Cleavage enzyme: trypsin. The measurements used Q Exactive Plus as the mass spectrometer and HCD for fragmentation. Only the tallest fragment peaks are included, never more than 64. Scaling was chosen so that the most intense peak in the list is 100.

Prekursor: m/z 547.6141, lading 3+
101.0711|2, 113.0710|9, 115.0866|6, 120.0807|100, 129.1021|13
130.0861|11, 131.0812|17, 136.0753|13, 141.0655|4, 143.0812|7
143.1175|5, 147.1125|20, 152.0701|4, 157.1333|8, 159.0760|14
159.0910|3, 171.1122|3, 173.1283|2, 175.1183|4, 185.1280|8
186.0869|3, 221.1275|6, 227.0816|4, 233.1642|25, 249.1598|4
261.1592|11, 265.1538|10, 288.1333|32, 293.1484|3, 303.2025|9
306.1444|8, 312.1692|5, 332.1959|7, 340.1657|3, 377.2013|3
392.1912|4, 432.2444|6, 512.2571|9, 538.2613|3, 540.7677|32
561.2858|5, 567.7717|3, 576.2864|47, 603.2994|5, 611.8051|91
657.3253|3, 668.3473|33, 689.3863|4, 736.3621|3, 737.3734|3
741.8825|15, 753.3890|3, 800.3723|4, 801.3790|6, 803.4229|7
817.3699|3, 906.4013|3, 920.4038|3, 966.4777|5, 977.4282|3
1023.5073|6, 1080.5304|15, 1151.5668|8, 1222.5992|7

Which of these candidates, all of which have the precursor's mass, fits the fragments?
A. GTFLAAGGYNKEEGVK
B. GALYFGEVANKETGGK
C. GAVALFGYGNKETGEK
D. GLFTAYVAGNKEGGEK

Best fit: A
Totals of matched b and y ions: 17 for A, 3 for B, 1 for C and 6 for D.

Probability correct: 0.99
Ion assignments:
mz,ion
120.0807,imm. F
611.8051,y12(2+)
576.2864,y11(2+)
668.3473,y13(2+)
288.1333,b3-H2O
233.1642,int. FL-CO
147.1125,y1
131.0812,a2
741.8825,y14(2+)
159.0760,b2
136.0753,imm. Y
129.1021,y1-H2O
261.1592,int. FL
130.0861,y1-NH3
303.2025,y3
512.2571,y9(2+)
185.1280,int. LA
1151.5668,y11
306.1444,b3
157.1333,int. LA-CO
803.4229,y7
1222.5992,y12
143.0812,int. AA
332.1959,int. FLA
115.0866,int. AA-CO
1023.5073,y9
432.2444,y4
561.2858,y5
966.4777,y8
689.3863,y6
141.0655,b2-H2O
186.0869,int. AGG
567.7717,y11-NH3(2+)